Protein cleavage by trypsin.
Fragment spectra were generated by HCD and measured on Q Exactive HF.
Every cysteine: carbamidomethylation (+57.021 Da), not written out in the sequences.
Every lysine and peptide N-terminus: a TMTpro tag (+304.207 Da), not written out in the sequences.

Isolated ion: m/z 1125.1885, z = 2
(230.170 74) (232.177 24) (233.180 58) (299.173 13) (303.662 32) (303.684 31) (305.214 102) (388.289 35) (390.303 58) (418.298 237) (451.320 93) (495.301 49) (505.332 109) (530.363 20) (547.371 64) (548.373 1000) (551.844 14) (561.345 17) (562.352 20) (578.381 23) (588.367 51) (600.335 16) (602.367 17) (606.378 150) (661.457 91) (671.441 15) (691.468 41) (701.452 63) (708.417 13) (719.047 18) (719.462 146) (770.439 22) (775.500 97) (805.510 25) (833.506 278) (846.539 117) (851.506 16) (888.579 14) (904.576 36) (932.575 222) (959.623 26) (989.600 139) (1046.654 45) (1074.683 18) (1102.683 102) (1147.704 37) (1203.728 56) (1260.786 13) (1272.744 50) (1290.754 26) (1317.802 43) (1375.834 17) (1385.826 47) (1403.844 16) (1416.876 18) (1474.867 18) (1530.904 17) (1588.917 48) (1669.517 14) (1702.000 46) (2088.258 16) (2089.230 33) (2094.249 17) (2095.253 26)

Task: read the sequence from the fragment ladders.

With m/z 1125.1885 and charge 2+, the precursor has a neutral mass of 2248.362 Da.

y series read C-terminus first; origin at water plus a proton (19.018):
y1 451.320: +432.302 = K(+304.21)
y2 548.373: +97.053 = P
y3 661.457: +113.084 = L/I
y4 775.500: +114.043 = N
y5 846.539: +71.039 = A
y6 959.623: +113.084 = L/I
y7 1046.654: +87.031 = S
y8 1147.704: +101.050 = T
y9 1260.786: +113.082 = L/I
y10 1317.802: +57.016 = G
y11 1416.876: +99.074 = V
Delta mass, final y ion to intact peptide (MH+): 832.49 = a gap, not read here

b ions read from the N-terminal end; the starting point is a proton (1.007):
b1 418.298: +417.291 = L/I with the terminal +304.21
b2 505.332: +87.034 = S
b3 606.378: +101.046 = T
b4 719.462: +113.084 = L/I
b5 833.506: +114.044 = N
b6 932.575: +99.069 = V
b7 989.600: +57.025 = G
b8 1102.683: +113.083 = L/I
b9 1203.728: +101.045 = T
b10 1290.754: +87.026 = S
b11 1403.844: +113.090 = L/I
b13 1588.917: +185.073 = a gap that fits A + N, or G + Q (order open)
b14 1702.000: +113.083 = L/I
From the last b ion to the whole peptide (MH+, less water): 529.36 = a gap that fits K(+304.21) + P (order open)

For the matched peptide, LSTINVGLTSIANLPK, the calculated mass is 2248.365 Da. Note that the steps do not separate L from I.

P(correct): 0.99
Identified fragments: y(1) +K = 451.320; y(2) +P = 548.373; y(3) +L = 661.457; y(4) +N = 775.500; y(5) +A = 846.539; y(6) +I = 959.623; y(7) +S = 1046.654; y(8) +T = 1147.704; y(9) +L = 1260.786; y(10) +G = 1317.802; y(11) +V = 1416.876; b(1) +L = 418.298; b(2) +S = 505.332; b(3) +T = 606.378; b(4) +I = 719.462; b(5) +N = 833.506; b(6) +V = 932.575; b(7) +G = 989.600; b(8) +L = 1102.683; b(9) +T = 1203.728; b(10) +S = 1290.754; b(11) +I = 1403.844; b(13) +AN = 1588.917; b(14) +L = 1702.000; y(2)-H2O = 530.363; b(3)-H2O = 588.367; b(4)-H2O = 701.452; b(10)-H2O = 1272.744; b(11)-H2O = 1385.826; a(1) = 390.303; a(3) = 578.381; a(4) = 691.468; a(5) = 805.510; a(6) = 904.576; a(8) = 1074.683; int. IAN = 299.173; whole tag = 305.214